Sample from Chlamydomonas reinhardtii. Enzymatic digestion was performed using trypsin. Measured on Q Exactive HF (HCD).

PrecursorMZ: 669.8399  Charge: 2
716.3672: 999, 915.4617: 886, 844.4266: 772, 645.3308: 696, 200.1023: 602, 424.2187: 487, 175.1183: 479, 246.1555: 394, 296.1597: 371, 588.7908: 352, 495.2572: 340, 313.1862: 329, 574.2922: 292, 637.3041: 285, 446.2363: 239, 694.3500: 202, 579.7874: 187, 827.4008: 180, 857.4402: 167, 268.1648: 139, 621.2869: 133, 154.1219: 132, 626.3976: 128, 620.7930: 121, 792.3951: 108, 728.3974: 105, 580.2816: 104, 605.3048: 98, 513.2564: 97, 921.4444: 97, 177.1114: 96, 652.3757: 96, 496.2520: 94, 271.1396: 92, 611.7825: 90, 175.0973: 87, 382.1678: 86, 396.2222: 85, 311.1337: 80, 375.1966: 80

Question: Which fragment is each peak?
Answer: y1 (175.12); internal AQ (200.10); y2 (246.16); a3 (268.16); internal AQA (271.14); b3 (296.16); internal LAQ (313.19); y3 (375.20); a4 (396.22); b4 (424.22); y4 (446.24); b5 (495.26); y10-H2O 2+ (513.26); y5 (574.29); b6-H2O (605.30); y6 (645.33); b7 (694.35); y7 (716.37); y8-NH3 (827.40); y8 (844.43); y9 (915.46)

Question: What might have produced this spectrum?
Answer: [-17.0265]-QLAQAQAAQAEAR
Confidence: 99%

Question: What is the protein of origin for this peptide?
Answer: GrpE protein homolog (CHLRE_14g632000v5, A0A2K3CYR7), residues 146 to 158.